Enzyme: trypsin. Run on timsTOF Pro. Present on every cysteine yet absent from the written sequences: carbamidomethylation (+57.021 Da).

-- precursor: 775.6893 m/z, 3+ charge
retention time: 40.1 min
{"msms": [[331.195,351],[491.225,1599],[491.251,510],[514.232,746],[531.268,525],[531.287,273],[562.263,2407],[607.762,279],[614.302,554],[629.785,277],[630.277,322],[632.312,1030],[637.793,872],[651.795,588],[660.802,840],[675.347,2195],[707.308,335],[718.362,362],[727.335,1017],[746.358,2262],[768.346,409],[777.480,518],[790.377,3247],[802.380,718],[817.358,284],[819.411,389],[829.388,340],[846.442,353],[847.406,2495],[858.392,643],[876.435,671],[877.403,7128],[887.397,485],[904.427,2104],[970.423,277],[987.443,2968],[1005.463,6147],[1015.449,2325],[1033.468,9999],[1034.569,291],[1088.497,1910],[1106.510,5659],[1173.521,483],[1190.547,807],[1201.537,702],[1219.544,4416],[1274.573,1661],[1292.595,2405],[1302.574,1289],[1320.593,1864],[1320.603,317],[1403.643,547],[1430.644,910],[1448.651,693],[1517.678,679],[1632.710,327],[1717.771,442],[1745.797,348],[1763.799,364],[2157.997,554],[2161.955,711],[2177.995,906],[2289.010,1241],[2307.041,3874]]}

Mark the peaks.
331.195 (y3), 491.225 (y4), 531.268 (b4), 562.263 (y5), 614.302 (b5-H2O), 632.312 (b5), 637.793 (y11-H2O^2), 651.795 (b11-H2O^2), 660.802 (b11^2), 675.347 (y6), 718.362 (a6), 746.358 (b6), 768.346 (b13^2), 790.377 (y7), 819.411 (a7), 829.388 (b7-H2O), 847.406 (b7), 876.435 (a8), 877.403 (y8), 887.397 (b8-NH3), 904.427 (b8), 987.443 (y9-H2O), 1005.463 (y9), 1015.449 (b9-H2O), 1033.468 (b9), 1088.497 (y10-H2O), 1106.510 (y10), 1201.537 (b10-H2O), 1219.544 (b10), 1274.573 (y11-H2O), 1292.595 (y11), 1302.574 (b11-H2O), 1320.603 (b11), 1430.644 (b12-H2O), 1448.651 (b12), 1517.678 (b13-H2O), 1632.710 (b14-H2O), 1745.797 (b15-H2O), 1763.799 (b15)

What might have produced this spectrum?
RITCTNTGEWTQSDLACSPK (0.99)

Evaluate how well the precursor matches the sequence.
Calc. m/z 775.6915, error -2.8 ppm.

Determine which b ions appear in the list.
b4, b5, b6, b7, b8, b9, b10, b11, b12, b13 and b15.